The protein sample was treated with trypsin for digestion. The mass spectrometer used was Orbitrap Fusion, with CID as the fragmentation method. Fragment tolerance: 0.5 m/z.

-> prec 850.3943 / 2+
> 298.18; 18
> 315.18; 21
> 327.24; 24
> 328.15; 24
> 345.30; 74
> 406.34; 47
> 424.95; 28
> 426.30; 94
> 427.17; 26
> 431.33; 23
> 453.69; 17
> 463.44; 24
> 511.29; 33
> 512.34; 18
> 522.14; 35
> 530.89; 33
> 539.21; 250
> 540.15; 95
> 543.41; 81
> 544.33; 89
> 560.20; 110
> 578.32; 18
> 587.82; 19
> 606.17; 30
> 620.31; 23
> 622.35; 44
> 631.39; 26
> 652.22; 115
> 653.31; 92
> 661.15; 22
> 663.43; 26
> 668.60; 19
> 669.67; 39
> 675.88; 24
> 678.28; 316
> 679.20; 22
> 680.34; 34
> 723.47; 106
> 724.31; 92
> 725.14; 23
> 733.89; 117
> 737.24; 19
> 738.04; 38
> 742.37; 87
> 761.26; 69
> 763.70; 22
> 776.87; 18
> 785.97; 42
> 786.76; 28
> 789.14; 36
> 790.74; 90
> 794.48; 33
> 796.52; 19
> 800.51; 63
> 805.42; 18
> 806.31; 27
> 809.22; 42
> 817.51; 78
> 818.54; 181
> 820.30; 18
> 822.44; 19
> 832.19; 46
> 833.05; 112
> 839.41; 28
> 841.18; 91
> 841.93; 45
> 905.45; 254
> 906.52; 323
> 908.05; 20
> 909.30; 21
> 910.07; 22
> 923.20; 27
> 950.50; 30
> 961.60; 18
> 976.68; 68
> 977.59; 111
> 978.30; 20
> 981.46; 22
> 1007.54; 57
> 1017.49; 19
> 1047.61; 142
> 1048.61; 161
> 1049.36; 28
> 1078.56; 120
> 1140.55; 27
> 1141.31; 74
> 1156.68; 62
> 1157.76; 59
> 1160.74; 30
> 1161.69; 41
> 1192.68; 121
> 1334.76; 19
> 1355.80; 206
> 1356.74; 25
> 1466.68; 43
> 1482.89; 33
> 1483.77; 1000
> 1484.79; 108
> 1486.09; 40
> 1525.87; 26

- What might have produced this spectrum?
  (tmt)-SGGISC(cam)DTANYQPT 99%

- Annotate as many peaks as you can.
  y3-18 at 327.24; y3 at 345.30; b3 at 431.33; b4 at 544.33; y5 at 622.35; b5 at 631.39; y7 at 794.48; b7 at 906.52; b8 at 1007.54; b9 at 1078.56; y10 at 1156.68; b10 at 1192.68; b11 at 1355.80; b11 M+1 at 1356.74; b12-17 at 1466.68; b12 at 1483.77; b12 M+1 at 1484.79

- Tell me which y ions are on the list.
  y3, y5, y7 and y10.

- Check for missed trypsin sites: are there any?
  The peptide contains none.